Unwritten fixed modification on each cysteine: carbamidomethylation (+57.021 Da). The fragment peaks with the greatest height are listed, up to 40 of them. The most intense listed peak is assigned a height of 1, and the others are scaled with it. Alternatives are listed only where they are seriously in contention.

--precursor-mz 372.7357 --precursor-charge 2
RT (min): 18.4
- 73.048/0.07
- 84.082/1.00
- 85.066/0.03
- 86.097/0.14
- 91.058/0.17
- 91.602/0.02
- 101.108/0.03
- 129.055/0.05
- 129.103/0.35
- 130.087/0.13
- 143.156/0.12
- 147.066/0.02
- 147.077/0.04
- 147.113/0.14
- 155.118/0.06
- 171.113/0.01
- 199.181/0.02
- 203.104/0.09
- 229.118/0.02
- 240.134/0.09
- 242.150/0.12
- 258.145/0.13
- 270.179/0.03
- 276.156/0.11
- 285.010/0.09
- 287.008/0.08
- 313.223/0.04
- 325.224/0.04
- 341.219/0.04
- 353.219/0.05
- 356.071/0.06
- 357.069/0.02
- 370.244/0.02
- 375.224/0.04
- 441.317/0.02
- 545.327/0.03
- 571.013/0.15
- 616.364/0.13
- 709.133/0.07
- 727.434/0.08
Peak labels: 147.113 is y1, 276.156 is y2, 375.224 is y3, 545.327 is y5, 616.364 is y6, 370.244 is b4, 129.103 is y1-H2O, 130.087 is y1-NH3, 258.145 is y2-H2O, 240.134 is b3-NH3, 353.219 is b4-NH3, 101.108 is a1, 242.150 is AGL internal, 270.179 is GLV internal, 341.219 is AGLV internal, 84.082 is immonium K-NH3, 86.097 is immonium L/I
Top hit: KAGLVEK
Confidence: 0.98
PTMs: none
Molecular formula: C33H61N9O10
Theoretical neutral mass: 743.4541 Da
Mass error: +3.6 ppm
Intensity explained: 65%
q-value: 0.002
Source protein: Arginase-1 (Arg1, P07824)
Location: 33-39
Species: Rattus norvegicus
Measured neutral mass: 743.457 Da

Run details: This sample is of Rattus norvegicus origin. Sample conditions: material: liver subcellular fraction; extract: co-immunoprecipitation. Digestion enzyme: trypsin.